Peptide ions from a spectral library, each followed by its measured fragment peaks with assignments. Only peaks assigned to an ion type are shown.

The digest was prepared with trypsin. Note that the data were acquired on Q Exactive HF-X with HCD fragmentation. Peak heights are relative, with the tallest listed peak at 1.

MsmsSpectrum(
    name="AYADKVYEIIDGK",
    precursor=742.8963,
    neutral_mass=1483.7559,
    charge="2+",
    mz=[129.1040,130.0884,136.0775,147.1145,186.1261,204.1369,207.1154,235.1105,244.1318,301.1541,306.1481,315.1692,319.1650,350.1378,414.2393,421.1765,432.2470,532.8094,545.3364,549.2679,590.3248,625.8433,630.3352,648.3428,674.3833,707.3754,733.8868,811.4084,819.4345,837.4462,936.5144,940.4499,1053.5371,1064.6100,1166.6182,1179.6383,1250.6768,1281.6599],
    intensity=[0.859,0.127,0.405,0.291,0.142,1.000,0.807,0.673,0.206,0.078,0.167,0.108,0.697,0.068,0.115,0.191,0.270,0.150,0.213,0.187,0.103,0.268,0.094,0.366,0.162,0.165,0.112,0.132,0.100,0.601,0.460,0.182,0.202,0.152,0.079,0.179,0.233,0.097],
    label=["y1-H2O","y1-NH3","immonium Y","y1","y2-H2O","y2","a2","b2","int DK","y3-H2O","b3","int ADK","y3","int YAD","y4-H2O","b4","y4","y9²⁺","y5","b5","y10²⁺","y11²⁺","b6-H2O","b6","y6","y12²⁺","prec-H2O²⁺","b7","y7-H2O","y7","y8","b8","b9","y9","b10","y10","y11","b11"]
)
Certainty: 0.99